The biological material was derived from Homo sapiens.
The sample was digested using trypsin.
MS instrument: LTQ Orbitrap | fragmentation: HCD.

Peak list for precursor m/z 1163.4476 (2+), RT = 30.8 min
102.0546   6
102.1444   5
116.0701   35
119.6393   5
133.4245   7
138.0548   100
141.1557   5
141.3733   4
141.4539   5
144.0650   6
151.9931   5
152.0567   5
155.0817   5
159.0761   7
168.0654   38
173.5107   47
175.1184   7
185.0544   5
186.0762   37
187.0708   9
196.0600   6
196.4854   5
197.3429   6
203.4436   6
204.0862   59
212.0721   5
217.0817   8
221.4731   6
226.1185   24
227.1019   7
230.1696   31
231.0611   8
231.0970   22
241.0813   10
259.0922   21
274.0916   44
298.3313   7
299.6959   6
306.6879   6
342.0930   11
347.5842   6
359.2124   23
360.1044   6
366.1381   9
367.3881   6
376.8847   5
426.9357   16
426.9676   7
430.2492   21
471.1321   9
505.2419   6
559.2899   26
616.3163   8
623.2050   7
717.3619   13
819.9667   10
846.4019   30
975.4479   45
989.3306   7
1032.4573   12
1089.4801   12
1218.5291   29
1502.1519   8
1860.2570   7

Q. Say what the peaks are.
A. 102.0546 = imm(E) | 116.0701 = y1 | 230.1696 = tag ion | 231.0970 = y2 | 342.0930 = int(EDD-H2O) | 359.2124 = b1 | 360.1044 = int(EDD) | 430.2492 = b2 | 559.2899 = b3 | 616.3163 = b4 | 717.3619 = b5 | 846.4019 = b6 | 975.4479 = b7 | 1032.4573 = b8 | 1089.4801 = b9 | 1218.5291 = b10

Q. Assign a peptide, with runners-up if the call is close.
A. [TMT6plex]-EAEGTEEGGEEEDDEEMDP [secure, 99%]

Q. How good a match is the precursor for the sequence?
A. Calculated m/z 1163.4473 implies an error of +0.2 ppm.

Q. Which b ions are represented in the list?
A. b1, b2, b3, b4, b5, b6, b7, b8, b9 and b10.

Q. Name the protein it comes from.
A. Neurosecretory protein VGF (VGF, O15240), residues 431 to 449.

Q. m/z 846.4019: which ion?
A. m/z 846.4019 is b6: the first 6 residues (EAEGTE), charge 1+.